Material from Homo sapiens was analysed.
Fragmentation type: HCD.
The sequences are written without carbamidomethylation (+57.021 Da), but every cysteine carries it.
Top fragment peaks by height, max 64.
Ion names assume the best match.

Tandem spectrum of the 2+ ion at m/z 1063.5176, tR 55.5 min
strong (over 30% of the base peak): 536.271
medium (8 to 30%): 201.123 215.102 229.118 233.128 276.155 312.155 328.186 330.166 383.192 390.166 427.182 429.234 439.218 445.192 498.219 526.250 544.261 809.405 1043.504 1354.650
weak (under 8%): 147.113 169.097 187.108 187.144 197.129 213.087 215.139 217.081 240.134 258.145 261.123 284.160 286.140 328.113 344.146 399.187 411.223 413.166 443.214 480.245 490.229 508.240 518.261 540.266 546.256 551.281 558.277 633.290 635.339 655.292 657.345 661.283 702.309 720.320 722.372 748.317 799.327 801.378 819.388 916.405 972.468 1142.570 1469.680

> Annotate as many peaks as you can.
mz,ion
147.113,y(1)
276.155,y(2)
439.218,y(3)
536.271,y(4)
635.339,y(5)
722.372,y(6)
809.405,y(7)
972.468,y(8)
1043.504,y(9)
1142.570,y(10)
1354.650,y(12)
1469.680,y(13)
215.102,b(2)
328.186,b(3)
429.234,b(4)
544.261,b(5)
657.345,b(6)
258.145,y(2)-H2O
518.261,y(4)-H2O
411.223,b(4)-H2O
526.250,b(5)-H2O
187.108,a(2)
187.144,int(LT-CO)
197.129,int(VP)
201.123,int(DL-CO)
213.087,int(DP)
215.139,int(LT)
217.081,int(TD)
229.118,int(DL)
233.128,int(PY-CO)
261.123,int(PY)
284.160,int(SVP)
286.140,int(DVA)
312.155,int(PDV)
328.113,int(DPD)
330.166,int(DLT)
344.146,int(DID)
383.192,int(PDVA)
390.166,int(PYE)
427.182,int(DPDV)
445.192,int(DLTD)
546.256,int(PDVAY)
633.290,int(PDVAYS)

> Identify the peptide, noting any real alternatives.
VDLTDIDPDVAYSSVPYEK, 99%

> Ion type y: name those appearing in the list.
y1, y2, y3, y4, y5, y6, y7, y8, y9, y10, y12 and y13.

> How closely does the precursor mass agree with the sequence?
The m/z calculates to 1063.5124, so the error is +4.9 ppm.

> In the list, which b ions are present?
b2, b3, b4, b5 and b6.